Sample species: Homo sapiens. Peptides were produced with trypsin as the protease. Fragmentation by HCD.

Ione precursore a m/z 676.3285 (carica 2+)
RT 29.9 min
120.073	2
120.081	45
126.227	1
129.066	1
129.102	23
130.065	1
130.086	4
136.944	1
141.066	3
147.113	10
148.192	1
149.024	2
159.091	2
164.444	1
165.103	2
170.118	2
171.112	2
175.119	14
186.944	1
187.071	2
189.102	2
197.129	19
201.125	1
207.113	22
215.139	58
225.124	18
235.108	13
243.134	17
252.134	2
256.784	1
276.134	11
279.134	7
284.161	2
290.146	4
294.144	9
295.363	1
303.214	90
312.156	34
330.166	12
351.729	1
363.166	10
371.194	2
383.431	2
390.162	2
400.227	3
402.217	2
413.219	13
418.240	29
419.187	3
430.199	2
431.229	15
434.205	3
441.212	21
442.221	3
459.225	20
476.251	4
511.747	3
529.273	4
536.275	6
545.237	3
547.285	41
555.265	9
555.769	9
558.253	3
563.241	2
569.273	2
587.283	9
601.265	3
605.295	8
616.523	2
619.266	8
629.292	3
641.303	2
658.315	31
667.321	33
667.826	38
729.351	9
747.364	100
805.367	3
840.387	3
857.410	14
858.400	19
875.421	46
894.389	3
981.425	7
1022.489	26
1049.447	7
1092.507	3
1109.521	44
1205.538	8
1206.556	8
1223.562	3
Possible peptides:
1. ELAYQAEEDRK - high
Molecular formula: C57H90N16O22
Mass error: +0.7 ppm
Matched intensity: 69%
Bonds covered: 7 of 10
Measured neutral mass: 1350.642 Da
Residues the ladder does not order: E1-L2, A3-Y4, A6-E7
Labelled peaks:
147.113  y1
303.214  y2
418.240  y3
547.285  y4
747.364  y6
875.421  y7
1109.521  y9
555.265  y9++
243.134  b2
605.295  b5
805.367  b7
1049.447  b9
1205.538  b10
129.102  y1-H2O
130.086  y1-NH3
400.227  y3-H2O
529.273  y4-H2O
729.351  y6-H2O
857.410  y7-H2O
858.400  y7-NH3
225.124  b2-H2O
459.225  b4-H2O
587.283  b5-H2O
658.315  b6-H2O
215.139  a2
667.321  p-H2O++
207.113  int AY-CO
235.108  int AY
363.166  int AYQ
434.205  int AYQA
476.251  int LAYQ
555.769  y9++ iso1
667.826  p-H2O++ iso1